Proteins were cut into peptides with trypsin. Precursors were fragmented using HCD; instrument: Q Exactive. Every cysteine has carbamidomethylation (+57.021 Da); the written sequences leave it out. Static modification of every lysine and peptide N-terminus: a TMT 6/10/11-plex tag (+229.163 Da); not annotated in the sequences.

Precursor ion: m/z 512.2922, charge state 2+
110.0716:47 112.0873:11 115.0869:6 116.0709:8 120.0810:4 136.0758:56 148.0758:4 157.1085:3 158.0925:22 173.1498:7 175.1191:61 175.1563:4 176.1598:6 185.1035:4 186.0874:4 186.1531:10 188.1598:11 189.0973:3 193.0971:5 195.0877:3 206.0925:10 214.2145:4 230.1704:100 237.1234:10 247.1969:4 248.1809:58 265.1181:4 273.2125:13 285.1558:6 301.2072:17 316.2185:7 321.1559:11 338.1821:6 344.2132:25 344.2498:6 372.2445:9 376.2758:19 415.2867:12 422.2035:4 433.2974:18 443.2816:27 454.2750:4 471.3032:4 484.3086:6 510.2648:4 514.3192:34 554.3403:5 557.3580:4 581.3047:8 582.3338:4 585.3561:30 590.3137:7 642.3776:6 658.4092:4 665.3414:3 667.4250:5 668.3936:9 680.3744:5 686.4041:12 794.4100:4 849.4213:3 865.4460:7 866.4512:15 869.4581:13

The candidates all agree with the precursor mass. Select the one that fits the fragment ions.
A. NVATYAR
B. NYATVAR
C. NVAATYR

Select C (NVAATYR). b and y ion matches: 7 for A, 3 for B and 10 for C.

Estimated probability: 99%
Annotated peaks: 230.1704 [intact tag]; 175.1191 [y1]; 136.0758 [immonium Y]; 514.3192 [b3]; 585.3561 [b4]; 443.2816 [b2]; 344.2132 [b1]; 158.0925 [y1-17]; 686.4041 [b5]; 415.2867 [a2]; 321.1559 [y2-17]; 112.0873 [immonium R-17]; 668.3936 [b5-18]; 581.3047 [y5]; 316.2185 [a1]; 338.1821 [y2]; 680.3744 [y6]; 658.4092 [a5]; 422.2035 [y3-17]; 557.3580 [a4]; 510.2648 [y4]; 157.1085 [y1-18]